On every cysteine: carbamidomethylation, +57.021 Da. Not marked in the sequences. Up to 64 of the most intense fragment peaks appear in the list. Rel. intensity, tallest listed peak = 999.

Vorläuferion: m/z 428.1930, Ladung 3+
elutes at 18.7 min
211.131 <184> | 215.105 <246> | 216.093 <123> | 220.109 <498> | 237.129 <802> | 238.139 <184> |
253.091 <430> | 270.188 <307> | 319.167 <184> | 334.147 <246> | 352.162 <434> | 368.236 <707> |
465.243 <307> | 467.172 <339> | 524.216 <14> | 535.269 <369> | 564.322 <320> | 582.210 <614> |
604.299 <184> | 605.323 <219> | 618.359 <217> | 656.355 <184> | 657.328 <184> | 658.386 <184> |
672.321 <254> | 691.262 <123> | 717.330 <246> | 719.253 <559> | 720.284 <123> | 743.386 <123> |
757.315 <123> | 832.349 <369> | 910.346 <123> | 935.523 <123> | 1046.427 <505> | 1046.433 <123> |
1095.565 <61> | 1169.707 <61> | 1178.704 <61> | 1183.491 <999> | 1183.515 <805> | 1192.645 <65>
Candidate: VHDVLHDCCK
ID confidence: 99%
Modified residues: only the fixed ones
Mass error: -1.8 ppm
Matched intensity: 35%
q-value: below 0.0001
Neutral mass: 1281.557 Da
Residues the ladder does not order: C8-K10
Assigned peaks: b3-18 at 334.147, b3 at 352.162, int(HDVL) at 465.243, y3 at 467.172, b5 at 564.322, y4 at 582.210, y5 at 719.253, y6 at 832.349, y8 at 1046.433, y9 at 1183.491

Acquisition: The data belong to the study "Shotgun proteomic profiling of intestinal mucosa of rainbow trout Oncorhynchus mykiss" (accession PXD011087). Sample species: Oncorhynchus mykiss. The sample: material: posterior intestinal mucosa; treatment: mock exposure (sterile tryptic soya broth); time: 3 days post exposure; extract: FASP tryptic digest. The proteins were cleaved with trypsin. Analysis was carried out on TripleTOF 5600.